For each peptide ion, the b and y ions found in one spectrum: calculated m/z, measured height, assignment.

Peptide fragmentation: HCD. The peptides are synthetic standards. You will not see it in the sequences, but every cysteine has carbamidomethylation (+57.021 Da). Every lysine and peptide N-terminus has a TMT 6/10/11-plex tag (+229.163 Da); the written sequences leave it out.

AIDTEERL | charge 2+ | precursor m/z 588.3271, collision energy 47
132.10,8 = y1
288.20,43 = y2
301.21,100 = b1
414.29,36 = b2
417.25,37 = y3
522.78,2 = b7^2
529.32,98 = b3
546.29,3 = y4
630.37,25 = b4
647.34,23 = y5
759.41,19 = b5
762.36,8 = y6
875.45,2 = y7

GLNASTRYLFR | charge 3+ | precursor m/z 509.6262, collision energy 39
175.12,100 = y1
287.19,15 = b1
322.19,17 = y2
377.72,2 = y5^2
400.28,35 = b2
428.25,6 = y6^2
435.27,21 = y3
465.27,41 = b7^2
471.76,2 = y7^2
507.28,6 = y8^2
514.32,77 = b3
546.80,27 = b8^2
564.30,8 = y9^2
585.36,31 = b4
598.33,47 = y4
603.35,41 = b9^2
620.84,5 = y10^2
672.39,11 = b5
676.88,46 = b10^2
773.44,2 = b6

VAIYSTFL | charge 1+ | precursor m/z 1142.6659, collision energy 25
329.24,29 = b1
400.28,45 = b2
513.36,100 = b3
630.31,3 = y5
676.42,77 = b4
763.46,49 = b5
864.50,58 = b6
1011.57,54 = b7

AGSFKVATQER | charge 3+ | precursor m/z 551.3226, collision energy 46
120.08,19 = imm(F)
175.12,100 = y1
301.21,22 = b1
304.16,9 = y2
358.23,14 = b2
432.22,7 = y3
445.26,33 = b3
475.30,66 = b5^2
524.83,27 = b6^2
530.82,1 = y7^2
533.27,11 = y4
560.35,18 = b7^2
592.33,23 = b4
604.30,19 = y5
610.87,7 = b8^2
674.90,2 = b9^2
676.38,5 = y10^2
703.37,17 = y6

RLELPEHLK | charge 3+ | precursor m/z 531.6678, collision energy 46
193.64,16 = b1^2
250.18,3 = b2^2
313.71,13 = y3^2
314.70,69 = b3^2
371.24,10 = b4^2
376.28,100 = y1
386.27,23 = b1
419.77,11 = b5^2
484.29,13 = b6^2
489.36,90 = y2
499.36,8 = b2
552.82,7 = b7^2
626.42,16 = y3
628.40,38 = b3
741.48,9 = b4
755.46,5 = y4
852.51,9 = y5
967.58,19 = b6

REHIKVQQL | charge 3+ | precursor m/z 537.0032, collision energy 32
132.10,24 = y1
193.64,19 = b1^2
258.16,81 = b2^2
260.16,48 = y2
326.69,48 = b3^2
383.23,43 = b4^2
388.22,19 = y3
487.29,24 = y4
515.31,19 = b2
547.85,48 = y7^2
561.86,86 = b5^2
611.40,76 = b6^2
675.42,100 = b7^2
739.45,33 = b8^2
844.55,43 = y5
957.63,19 = y6

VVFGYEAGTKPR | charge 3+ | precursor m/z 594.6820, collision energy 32
175.12,10 = y1
272.17,17 = y2
315.22,3 = y3^2
329.24,34 = b1
365.74,3 = y4^2
394.25,6 = y5^2
428.31,19 = b2
429.77,100 = y6^2
494.29,5 = y7^2
575.38,11 = b3
575.82,5 = y8^2
604.34,13 = y9^2
629.43,3 = y3
632.40,32 = b4
677.87,33 = y10^2
727.40,63 = y11^2
730.48,2 = y4
755.94,32 = b10^2
787.50,11 = y5
795.46,22 = b5
804.46,11 = b11^2
858.54,10 = y6
924.50,32 = b6
987.58,5 = y7
995.54,3 = b7
1052.56,2 = b8
1150.64,2 = y8
1153.61,1 = b9
1207.66,5 = y9
1354.73,4 = y10
1453.80,2 = y11